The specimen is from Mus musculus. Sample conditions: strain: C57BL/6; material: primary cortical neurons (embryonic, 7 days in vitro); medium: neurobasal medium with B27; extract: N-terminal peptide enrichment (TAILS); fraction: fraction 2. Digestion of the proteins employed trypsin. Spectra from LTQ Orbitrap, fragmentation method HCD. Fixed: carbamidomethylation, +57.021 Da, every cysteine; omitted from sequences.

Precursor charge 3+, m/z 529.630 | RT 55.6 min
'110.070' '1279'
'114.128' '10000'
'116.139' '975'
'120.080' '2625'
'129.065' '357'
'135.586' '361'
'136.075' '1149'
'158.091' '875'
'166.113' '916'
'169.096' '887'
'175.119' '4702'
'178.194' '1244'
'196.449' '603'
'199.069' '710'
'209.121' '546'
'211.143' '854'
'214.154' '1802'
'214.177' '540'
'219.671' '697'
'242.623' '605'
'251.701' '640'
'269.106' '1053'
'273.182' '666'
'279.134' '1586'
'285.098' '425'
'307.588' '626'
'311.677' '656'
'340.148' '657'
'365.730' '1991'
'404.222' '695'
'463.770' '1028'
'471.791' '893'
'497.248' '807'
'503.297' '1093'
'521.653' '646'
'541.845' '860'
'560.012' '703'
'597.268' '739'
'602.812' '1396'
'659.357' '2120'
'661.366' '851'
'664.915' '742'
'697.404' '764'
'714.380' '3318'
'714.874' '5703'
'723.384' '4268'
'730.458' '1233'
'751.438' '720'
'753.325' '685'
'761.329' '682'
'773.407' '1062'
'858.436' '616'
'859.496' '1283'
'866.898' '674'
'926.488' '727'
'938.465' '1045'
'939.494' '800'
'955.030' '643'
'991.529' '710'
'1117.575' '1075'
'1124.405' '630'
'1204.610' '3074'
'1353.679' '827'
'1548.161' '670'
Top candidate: (+28.03)-LQLSEEEAK(+28.03)VATGR (good)
Molecular formula: C68H119N19O24 | Theoretical neutral mass: 1585.8675 Da | Explained intensity: 51% | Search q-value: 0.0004 | Protein's organism: Mus musculus | Measured neutral mass: 1585.868 Da | Order not shown by the fragments: A8-K9, A11-G13
Ions assigned: 114.13 = a1, 158.09 = y1-17, 175.12 = y1, 365.73 = y7^2+, 404.22 = y4, 503.30 = y5, 602.81 = y11^2+, 659.36 = y12^2+, 714.38 = y13-18^2+, 714.87 = y13-17^2+, 723.38 = y13^2+, 730.46 = y7, 859.50 = y8, 1117.58 = y10, 1204.61 = y11